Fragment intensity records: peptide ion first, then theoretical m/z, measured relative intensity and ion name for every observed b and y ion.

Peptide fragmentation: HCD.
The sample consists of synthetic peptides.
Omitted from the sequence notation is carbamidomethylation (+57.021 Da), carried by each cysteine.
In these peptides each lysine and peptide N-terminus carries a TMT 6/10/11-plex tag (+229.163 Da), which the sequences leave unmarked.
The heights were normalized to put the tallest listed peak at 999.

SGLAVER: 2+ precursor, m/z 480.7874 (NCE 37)
> 175.119/999 <y1>
> 304.162/40 <y2>
> 317.202/80 <b1>
> 374.224/80 <b2>
> 403.230/30 <y3>
> 474.267/40 <y4>
> 487.308/320 <b3>
> 558.345/779 <b4>
> 587.351/20 <y5>
> 644.373/100 <y6>
> 657.413/390 <b5>
> 786.456/260 <b6>

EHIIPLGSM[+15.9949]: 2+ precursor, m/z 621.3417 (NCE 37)
> 166.053/260 <y1>
> 253.085/130 <y2>
> 310.107/110 <y3>
> 359.213/120 <b1>
> 361.724/60 <b4^2>
> 410.250/20 <b5^2>
> 423.191/50 <y4>
> 496.272/809 <b2>
> 520.244/290 <y5>
> 609.356/999 <b3>
> 633.328/10 <y6>
> 722.440/759 <b4>
> 819.493/30 <b5>
> 932.577/50 <b6>
> 989.598/20 <b7>

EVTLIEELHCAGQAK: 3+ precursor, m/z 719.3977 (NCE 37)
> 359.213/180 <b1>
> 376.276/629 <y1>
> 432.234/20 <y6^2>
> 447.313/420 <y2>
> 458.281/230 <b2>
> 500.763/370 <y7^2>
> 557.305/50 <y8^2>
> 559.329/300 <b3>
> 575.371/160 <y3>
> 632.393/739 <y4>
> 647.366/200 <b9^2>
> 672.413/829 <b4>
> 703.430/909 <y5>
> 727.382/170 <b10^2>
> 742.890/30 <y11^2>
> 762.900/80 <b11^2>
> 785.497/589 <b5>
> 791.411/60 <b12^2>
> 855.440/50 <b13^2>
> 863.461/979 <y6>
> 890.959/40 <b14^2>
> 899.490/40 <y14^2>
> 914.540/539 <b6>
> 1000.520/480 <y7>
> 1043.582/999 <b7>
> 1113.604/40 <y8>
> 1156.666/450 <b8>
> 1371.689/40 <y10>

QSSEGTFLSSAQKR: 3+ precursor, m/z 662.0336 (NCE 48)
> 120.081/999 <imm F>
> 175.119/500 <y1>
> 266.692/20 <y2^2>
> 330.721/10 <y3^2>
> 358.229/480 <b1>
> 366.240/20 <y4^2>
> 409.756/20 <y5^2>
> 445.261/240 <b2>
> 453.272/20 <y6^2>
> 509.814/10 <y7^2>
> 532.293/180 <b3>
> 532.377/30 <y2>
> 660.435/20 <y3>
> 661.335/200 <b4>
> 718.357/240 <b5>
> 818.505/30 <y5>
> 819.405/190 <b6>
> 905.537/90 <y6>
> 966.473/50 <b7>
> 1018.621/30 <y7>
> 1079.557/10 <b8>
> 1165.689/20 <y8>
> 1323.758/10 <y10>

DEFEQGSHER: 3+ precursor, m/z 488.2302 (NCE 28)
> 175.119/160 <y1>
> 221.114/130 <y3^2>
> 264.630/120 <y4^2>
> 293.141/270 <y5^2>
> 304.162/120 <y2>
> 345.197/60 <b1>
> 357.170/250 <y6^2>
> 421.691/60 <y7^2>
> 441.220/260 <y3>
> 474.240/649 <b2>
> 495.225/40 <y8^2>
> 528.253/270 <y4>
> 559.747/20 <y9^2>
> 580.265/60 <b8^2>
> 585.274/999 <y5>
> 621.308/839 <b3>
> 644.786/120 <b9^2>
> 713.333/310 <y6>
> 750.351/619 <b4>
> 842.375/40 <y7>
> 878.409/70 <b5>
> 935.431/30 <b6>
> 1022.463/30 <b7>

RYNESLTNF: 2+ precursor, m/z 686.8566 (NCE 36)
> 166.086/483 <y1>
> 280.129/97 <y2>
> 386.271/129 <b1>
> 396.714/387 <b4^2>
> 440.230/999 <b5^2>
> 496.772/419 <b6^2>
> 547.296/516 <b7^2>
> 663.378/97 <b3>
> 792.420/258 <b4>
> 879.452/580 <b5>
> 992.536/290 <b6>
> 1093.584/258 <b7>
> 1207.627/161 <b8>

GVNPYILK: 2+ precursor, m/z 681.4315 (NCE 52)
> 287.192/999 <b1>
> 376.276/350 <y1>
> 386.260/400 <b2>
> 489.360/170 <y2>
> 500.303/719 <b3>
> 597.356/130 <b4>
> 602.444/80 <y3>
> 760.419/80 <b5>
> 862.560/20 <y5>

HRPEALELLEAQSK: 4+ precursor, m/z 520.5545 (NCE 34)
> 232.158/40 <y2^2>
> 296.187/20 <y3^2>
> 367.229/20 <b1>
> 375.216/10 <b4^2>
> 376.276/320 <y1>
> 463.308/669 <y2>
> 467.277/50 <b6^2>
> 531.798/589 <b7^2>
> 588.340/999 <b8^2>
> 591.366/220 <y3>
> 644.882/549 <b9^2>
> 662.403/90 <y4>
> 709.404/589 <b10^2>
> 744.922/70 <b11^2>
> 791.446/20 <y5>
> 1062.589/40 <b7>
> 1175.673/30 <b8>

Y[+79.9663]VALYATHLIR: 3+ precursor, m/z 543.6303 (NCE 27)
> 175.119/150 <y1>
> 269.677/270 <y4^2>
> 288.203/140 <y2>
> 320.200/260 <y5^2>
> 355.719/260 <y6^2>
> 401.287/250 <y3>
> 437.251/470 <y7^2>
> 473.200/100 <b1>
> 493.793/100 <y8^2>
> 538.346/230 <y4>
> 572.268/130 <b2>
> 614.802/90 <b8^2>
> 639.394/490 <y5>
> 643.305/709 <b3>
> 671.344/70 <b9^2>
> 710.431/500 <y6>
> 727.886/40 <b10^2>
> 756.389/999 <b4>
> 873.494/260 <y7>
> 919.453/170 <b5>
> 986.578/10 <y8>
> 990.490/90 <b6>
> 1091.538/20 <b7>

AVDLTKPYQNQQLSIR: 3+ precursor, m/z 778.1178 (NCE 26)
> 175.119/400 <y1>
> 515.303/599 <b3>
> 543.850/799 <b6^2>
> 909.525/999 <y13^2>
> 923.017/200 <b12^2>
> 1246.654/400 <y10>

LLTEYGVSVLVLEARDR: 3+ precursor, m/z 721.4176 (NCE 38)
> 175.119/999 <y1>
> 259.146/480 <y4^2>
> 290.146/100 <y2>
> 343.254/589 <b1>
> 380.209/100 <y6^2>
> 429.743/130 <y7^2>
> 456.338/210 <b2>
> 486.285/150 <y8^2>
> 517.284/100 <y4>
> 557.386/180 <b3>
> 579.336/120 <y10^2>
> 628.870/70 <y11^2>
> 646.327/130 <y5>
> 657.380/140 <y12^2>
> 686.429/839 <b4>
> 738.912/210 <y13^2>
> 759.411/230 <y6>
> 803.433/130 <y14^2>
> 849.492/290 <b5>
> 853.957/260 <y15^2>
> 858.479/260 <y7>
> 906.513/909 <b6>
> 910.499/370 <y16^2>
> 971.563/130 <y8>
> 994.567/539 <b16^2>
> 1005.582/320 <b7>
> 1092.614/300 <b8>
> 1157.664/100 <y10>
> 1313.754/70 <y12>
> 1403.835/70 <b11>

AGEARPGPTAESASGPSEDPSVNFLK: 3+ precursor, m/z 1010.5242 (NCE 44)
> 120.081/140 <imm F>
> 301.207/290 <b1>
> 357.708/40 <b5^2>
> 358.229/210 <b2>
> 376.276/999 <y1>
> 487.271/639 <b3>
> 489.360/529 <y2>
> 533.796/40 <b9^2>
> 558.308/300 <b4>
> 569.314/20 <b10^2>
> 633.836/150 <b11^2>
> 636.428/270 <y3>
> 677.352/140 <b12^2>
> 712.870/80 <b13^2>
> 714.410/160 <b5>
> 750.471/290 <y4>
> 756.386/100 <b14^2>
> 784.897/100 <b15^2>
> 833.423/30 <b16^2>
> 849.540/60 <y5>
> 876.939/20 <b17^2>
> 936.572/60 <y6>
> 941.461/30 <b18^2>
> 998.974/100 <b19^2>
> 1033.624/170 <y7>
> 1066.584/20 <b9>
> 1081.544/40 <y19^2>
> 1266.664/70 <b11>
> 1327.648/40 <b25^2>
> 1336.672/40 <y24^2>
> 1353.696/30 <b12>
> 1424.733/20 <b13>
> 1996.941/20 <b19>